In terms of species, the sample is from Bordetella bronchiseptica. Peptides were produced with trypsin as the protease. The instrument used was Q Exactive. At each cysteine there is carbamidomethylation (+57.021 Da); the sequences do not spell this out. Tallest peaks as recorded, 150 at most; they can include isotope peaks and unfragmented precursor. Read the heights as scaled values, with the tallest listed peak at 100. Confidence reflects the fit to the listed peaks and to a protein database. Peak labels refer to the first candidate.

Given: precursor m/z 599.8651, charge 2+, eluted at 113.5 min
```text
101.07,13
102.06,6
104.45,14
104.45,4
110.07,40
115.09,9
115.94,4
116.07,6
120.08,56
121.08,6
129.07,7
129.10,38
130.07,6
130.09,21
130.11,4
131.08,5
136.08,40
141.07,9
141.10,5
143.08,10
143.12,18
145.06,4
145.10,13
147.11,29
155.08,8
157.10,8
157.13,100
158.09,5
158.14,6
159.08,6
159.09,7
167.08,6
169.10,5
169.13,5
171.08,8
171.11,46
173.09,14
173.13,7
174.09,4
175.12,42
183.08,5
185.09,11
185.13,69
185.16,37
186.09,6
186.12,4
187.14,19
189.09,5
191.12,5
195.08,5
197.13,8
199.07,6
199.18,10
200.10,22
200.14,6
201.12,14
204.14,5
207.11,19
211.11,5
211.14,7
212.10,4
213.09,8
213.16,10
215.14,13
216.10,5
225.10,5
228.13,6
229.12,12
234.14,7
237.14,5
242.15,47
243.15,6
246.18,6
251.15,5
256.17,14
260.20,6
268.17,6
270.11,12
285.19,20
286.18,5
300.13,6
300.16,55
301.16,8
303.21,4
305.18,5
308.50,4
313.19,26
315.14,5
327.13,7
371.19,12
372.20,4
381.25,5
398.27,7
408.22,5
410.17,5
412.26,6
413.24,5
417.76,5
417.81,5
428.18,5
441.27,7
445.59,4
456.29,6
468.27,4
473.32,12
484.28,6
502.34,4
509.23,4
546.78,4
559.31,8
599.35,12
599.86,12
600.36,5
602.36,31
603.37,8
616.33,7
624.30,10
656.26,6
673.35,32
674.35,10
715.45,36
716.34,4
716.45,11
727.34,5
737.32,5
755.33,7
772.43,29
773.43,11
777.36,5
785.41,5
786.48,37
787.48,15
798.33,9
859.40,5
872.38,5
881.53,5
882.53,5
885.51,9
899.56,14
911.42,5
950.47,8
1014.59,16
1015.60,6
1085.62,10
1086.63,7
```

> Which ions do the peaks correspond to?
175.12 -> y1 +R, 303.21 -> y2 +K, 473.32 -> y4 +AV, 602.36 -> y5 +E, 715.45 -> y6 +I, 786.48 -> y7 +A, 899.56 -> y8 +L, 1014.59 -> y9 +D, 1085.62 -> y10 +A, 185.13 -> b2 +LA, 300.16 -> b3 +D, 413.24 -> b4 +L, 484.28 -> b5 +A, 158.09 -> y1-NH3, 286.18 -> y2-NH3, 456.29 -> y4-NH3, 882.53 -> y8-NH3, 157.13 -> a2, 599.86 -> parent²⁺, 371.19 -> int(ADLA), 102.06 -> imm. E, 158.14 -> a2+i, 301.16 -> b3+i, 372.20 -> int(ADLA)+i, 600.36 -> parent²⁺+i, 603.37 -> y5+i, 716.45 -> y6+i, 787.48 -> y7+i, 1015.60 -> y9+i, 1086.63 -> y10+i

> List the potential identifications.
#1 LADLAIEAVKR (high, 90%)
Apparently also in the isolation window: LGAAIVGGPDTVK (2+), giving 147.11 -> y1, 171.11 -> b2, 242.15 -> b3, 246.18 -> y2, 313.19 -> b4, 559.31 -> y5, 616.33 -> y6, 673.35 -> y7, 885.51 -> y9